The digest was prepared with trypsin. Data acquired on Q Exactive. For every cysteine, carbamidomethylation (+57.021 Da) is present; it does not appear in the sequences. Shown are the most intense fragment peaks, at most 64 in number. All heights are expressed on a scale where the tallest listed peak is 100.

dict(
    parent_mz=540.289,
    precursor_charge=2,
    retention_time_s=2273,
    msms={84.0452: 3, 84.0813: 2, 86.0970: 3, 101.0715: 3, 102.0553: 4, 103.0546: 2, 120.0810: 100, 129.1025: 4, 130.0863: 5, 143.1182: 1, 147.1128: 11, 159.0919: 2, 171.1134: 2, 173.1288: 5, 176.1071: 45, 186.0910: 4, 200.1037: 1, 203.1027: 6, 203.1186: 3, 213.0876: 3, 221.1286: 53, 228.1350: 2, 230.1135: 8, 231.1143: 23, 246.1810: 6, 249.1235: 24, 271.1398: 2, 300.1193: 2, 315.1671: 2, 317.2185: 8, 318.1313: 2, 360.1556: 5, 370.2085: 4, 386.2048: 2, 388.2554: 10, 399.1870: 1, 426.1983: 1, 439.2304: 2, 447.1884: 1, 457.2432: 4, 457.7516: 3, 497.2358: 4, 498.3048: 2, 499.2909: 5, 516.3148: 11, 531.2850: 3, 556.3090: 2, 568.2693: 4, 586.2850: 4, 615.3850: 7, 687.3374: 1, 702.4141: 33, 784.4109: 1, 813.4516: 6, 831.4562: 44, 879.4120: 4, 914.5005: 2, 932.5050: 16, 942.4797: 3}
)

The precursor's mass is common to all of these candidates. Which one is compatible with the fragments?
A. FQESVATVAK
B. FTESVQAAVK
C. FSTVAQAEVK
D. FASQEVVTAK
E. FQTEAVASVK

Answer: B
The matched b and y ions number 3 for A, 10 for B, 3 for C, 2 for D and 3 for E.

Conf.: almost certain
Fragment matches:
84.0452: imm(E-H2O)
84.0813: imm(K-NH3)
101.0715: imm(Q)
102.0553: imm(E)
120.0810: imm(F)
129.1025: y(1)-H2O
130.0863: y(1)-NH3
143.1182: int AV-CO
147.1128: y(1)
171.1134: int AV
200.1037: int QA
221.1286: a(2)
228.1350: int VQ
231.1143: b(2)-H2O
246.1810: y(2)
249.1235: b(2)
271.1398: int QAA
300.1193: int TES-H2O
315.1671: int SVQ
317.2185: y(3)
318.1313: int TES
360.1556: b(3)-H2O
370.2085: int VQAA
386.2048: int SVQA
388.2554: y(4)
447.1884: b(4)-H2O
457.7516: y(9)-H2O 2+
499.2909: y(5)-NH3
516.3148: y(5)
531.2850: precursor-H2O 2+
615.3850: y(6)
702.4141: y(7)
813.4516: y(8)-H2O
831.4562: y(8)
914.5005: y(9)-H2O
932.5050: y(9)